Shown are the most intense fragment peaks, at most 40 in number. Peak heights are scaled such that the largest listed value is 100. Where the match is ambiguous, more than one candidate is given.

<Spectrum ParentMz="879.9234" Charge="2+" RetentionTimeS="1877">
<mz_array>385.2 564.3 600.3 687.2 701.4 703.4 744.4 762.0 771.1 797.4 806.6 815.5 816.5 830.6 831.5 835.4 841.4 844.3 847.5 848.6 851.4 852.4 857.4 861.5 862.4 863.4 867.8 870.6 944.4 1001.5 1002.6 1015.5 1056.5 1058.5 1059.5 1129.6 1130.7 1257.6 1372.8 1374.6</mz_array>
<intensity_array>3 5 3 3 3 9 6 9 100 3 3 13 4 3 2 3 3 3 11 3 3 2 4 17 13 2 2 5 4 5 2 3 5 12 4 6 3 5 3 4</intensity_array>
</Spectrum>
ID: FAPADQAGGEAGSGGTPLR
P(correct): 99%
Modified residues: none; Elemental formula: C74H115N23O27; Matched intensity: 64%; From protein: Uncharacterized protein (CHLRE_07g336750v5, A0A2K3DKA0); Observed mass: 1757.832 Da
Annotated peaks: 385.2 [y3 +PLR]; 600.3 [y6 +GGT]; 744.4 [y8 +GS]; 815.5 [y9 +A]; 1001.5 [y11 +GE]; 1058.5 [y12 +G]; 1129.6 [y13 +A]; 1257.6 [y14 +Q]; 1372.8 [y15 +D]; 771.1 [y17++ +PA]; 806.6 [y18++ +A]; 701.4 [b7]; 1015.5 [b11]; 1374.6 [b16]; 762.0 [y17-H2O++]; 816.5 [y9 iso1]; 1002.6 [y11 iso1]; 1059.5 [y12 iso1]; 1130.7 [y13 iso1]

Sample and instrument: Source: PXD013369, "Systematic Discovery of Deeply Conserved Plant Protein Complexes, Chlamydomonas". The sample under study is from Chlamydomonas reinhardtii. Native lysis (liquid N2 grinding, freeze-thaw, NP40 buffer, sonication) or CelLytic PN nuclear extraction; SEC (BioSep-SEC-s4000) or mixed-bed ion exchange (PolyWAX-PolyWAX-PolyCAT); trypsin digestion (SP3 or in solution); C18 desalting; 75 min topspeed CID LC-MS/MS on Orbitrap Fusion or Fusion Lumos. The sample: run type: fraction series; material: whole cells; fraction: 50. Digest: trypsin. Ions fragmented via CID. The fragment scans are low resolution (about ±0.5 m/z).